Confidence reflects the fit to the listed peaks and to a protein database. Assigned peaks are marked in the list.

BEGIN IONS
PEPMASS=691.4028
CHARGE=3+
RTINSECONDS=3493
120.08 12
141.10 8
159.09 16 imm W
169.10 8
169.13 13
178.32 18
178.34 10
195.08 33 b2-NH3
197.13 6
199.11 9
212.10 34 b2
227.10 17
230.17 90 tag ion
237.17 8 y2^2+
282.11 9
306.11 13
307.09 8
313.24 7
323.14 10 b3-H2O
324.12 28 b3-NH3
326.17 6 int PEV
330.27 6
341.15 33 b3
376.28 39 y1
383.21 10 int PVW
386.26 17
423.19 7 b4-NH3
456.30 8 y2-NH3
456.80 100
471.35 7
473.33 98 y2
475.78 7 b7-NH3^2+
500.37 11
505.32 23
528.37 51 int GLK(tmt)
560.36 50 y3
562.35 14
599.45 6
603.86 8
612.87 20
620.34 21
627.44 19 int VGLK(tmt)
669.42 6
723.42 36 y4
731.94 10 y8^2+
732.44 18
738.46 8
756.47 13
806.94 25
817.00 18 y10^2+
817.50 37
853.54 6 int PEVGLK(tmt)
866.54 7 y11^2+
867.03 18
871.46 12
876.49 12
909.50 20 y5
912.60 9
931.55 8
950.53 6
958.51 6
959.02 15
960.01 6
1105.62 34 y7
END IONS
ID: NPEVGLK(tmt)PVWYSPK(tmt) - near certain
Modified residues: a TMT 6/10/11-plex tag on K7 and a TMT 6/10/11-plex tag on K14; Elemental formula: C93[13C]8H156N20[15N]2O24; Monoisotopic mass: 2071.1872 Da; Precursor mass error: -0.3 ppm; Share of listed intensity explained: 54%; Backbone bonds with an ion: 10 of 13; From protein: Bifunctional glutamate/proline--tRNA ligase (EPRS1, P07814); Location: 536-549; Organism: Homo sapiens; Order not fixed by the main ion series: N1-P2, G5-L6, P8-V9

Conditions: Organism: Homo sapiens. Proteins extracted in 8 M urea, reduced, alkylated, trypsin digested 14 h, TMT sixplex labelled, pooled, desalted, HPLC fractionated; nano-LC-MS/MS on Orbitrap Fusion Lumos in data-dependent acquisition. Sample conditions: material: cultured cells. The digesting enzyme was trypsin. Instrument: Orbitrap Fusion Lumos; fragmentation: HCD.